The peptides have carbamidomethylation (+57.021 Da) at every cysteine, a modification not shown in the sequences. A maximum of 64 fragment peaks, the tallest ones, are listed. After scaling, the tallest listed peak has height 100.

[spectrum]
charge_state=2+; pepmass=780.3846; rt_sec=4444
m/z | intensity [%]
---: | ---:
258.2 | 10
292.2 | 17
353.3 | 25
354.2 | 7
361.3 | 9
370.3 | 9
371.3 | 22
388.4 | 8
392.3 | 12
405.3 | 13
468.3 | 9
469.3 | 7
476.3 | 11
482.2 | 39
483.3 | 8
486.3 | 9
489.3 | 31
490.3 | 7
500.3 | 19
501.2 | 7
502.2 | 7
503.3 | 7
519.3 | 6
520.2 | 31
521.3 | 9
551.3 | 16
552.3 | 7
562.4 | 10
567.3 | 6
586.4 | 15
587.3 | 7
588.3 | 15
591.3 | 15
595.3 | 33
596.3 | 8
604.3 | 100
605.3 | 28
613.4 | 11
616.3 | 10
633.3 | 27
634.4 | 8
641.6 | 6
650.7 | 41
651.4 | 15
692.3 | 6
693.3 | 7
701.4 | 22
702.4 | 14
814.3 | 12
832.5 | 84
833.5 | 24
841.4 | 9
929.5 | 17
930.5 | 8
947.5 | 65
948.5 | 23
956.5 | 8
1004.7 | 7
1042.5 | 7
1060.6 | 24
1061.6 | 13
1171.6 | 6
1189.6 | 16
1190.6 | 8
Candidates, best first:
  EIQEIDLN[Deamidated]DREGK 0.99
Modifications: deamidation on N8; Error: +4.6 ppm; Cleavages seen: 7 of 12; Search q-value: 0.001; Taxon: Bdellovibrio bacteriovorus; Observed mass: 1558.755 Da
Annotation: b3-H2O = 353.3, b3 = 371.3, b4-H2O = 482.2, y4 = 489.3, y4 isotope = 490.3, b4 = 500.3, b4 isotope = 501.2, y5-H2O or y10-H2O++ = 586.4, b5-H2O or y10++ = 595.3, y5 = 604.3, y5 isotope = 605.3, b5 = 613.4, y6-H2O = 701.4, y7 = 832.5, y7 isotope = 833.5, b7 = 841.4, y8-H2O = 929.5, y8 = 947.5, y8 isotope = 948.5, b8 = 956.5, y9-H2O = 1042.5, y9 = 1060.6, y9 isotope = 1061.6, y10-H2O = 1171.6, y10 = 1189.6, y10 isotope = 1190.6

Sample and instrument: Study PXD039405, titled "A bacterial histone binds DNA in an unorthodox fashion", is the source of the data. Proteins were subjected to digestion with trypsin. The technique used to fragment the peptides was CID. The fragment scans are low resolution (about ±0.5 m/z).